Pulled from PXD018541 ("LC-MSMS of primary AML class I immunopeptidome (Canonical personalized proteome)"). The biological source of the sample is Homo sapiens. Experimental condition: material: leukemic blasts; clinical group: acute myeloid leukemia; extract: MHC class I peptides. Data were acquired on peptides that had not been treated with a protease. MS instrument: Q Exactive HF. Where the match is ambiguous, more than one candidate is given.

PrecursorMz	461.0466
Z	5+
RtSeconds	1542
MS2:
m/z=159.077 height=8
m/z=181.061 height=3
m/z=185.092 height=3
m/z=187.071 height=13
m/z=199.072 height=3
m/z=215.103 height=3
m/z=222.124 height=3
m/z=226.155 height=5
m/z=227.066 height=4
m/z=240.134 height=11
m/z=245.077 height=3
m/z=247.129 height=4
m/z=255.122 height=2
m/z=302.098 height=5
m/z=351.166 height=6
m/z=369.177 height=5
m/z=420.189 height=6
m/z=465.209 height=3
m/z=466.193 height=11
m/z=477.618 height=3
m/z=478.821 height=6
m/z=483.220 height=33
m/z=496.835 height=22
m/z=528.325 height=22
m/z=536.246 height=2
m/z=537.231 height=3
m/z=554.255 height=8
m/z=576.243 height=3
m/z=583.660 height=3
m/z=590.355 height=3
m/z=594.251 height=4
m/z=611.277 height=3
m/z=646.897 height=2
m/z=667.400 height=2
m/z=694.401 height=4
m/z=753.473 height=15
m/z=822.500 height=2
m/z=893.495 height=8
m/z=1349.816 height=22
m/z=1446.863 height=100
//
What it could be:
#1 (pyro)-QKENAGEDPGLARQAPKPRKQ (confident, 99%)
Modifications: cyclisation to pyroglutamate on the N-terminus; Elemental formula: C97H161N33O32; Calculated mass: 2300.1985 Da; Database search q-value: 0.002; Neutral mass: 2300.197 Da; Order not fixed by the main ion series: Q1-K2, E7-D8, A12-A15, P16-K17, P18-Q21
Peak annotations: 159.077 = int. GE-CO; 185.092 = b3++; 187.071 = int. GE; 222.124 = b2-H2O+; 226.155 = int. PK; 227.066 = int. ED-H2O; 240.134 = b2+; 245.077 = int. ED; 302.098 = int. GED; 351.166 = b3-H2O+; 369.177 = b3+; 465.209 = b4-H2O+; 466.193 = b4-NH3+; 483.220 = b4+; 528.325 = y4+; 536.246 = b5-H2O+; 537.231 = b5-NH3+; 554.255 = b5+; 590.355 = y10++; 594.251 = b6-NH3+; 611.277 = b6+; 646.897 = y11++; 753.473 = y6+; 1349.816 = y12+; 1446.863 = y13+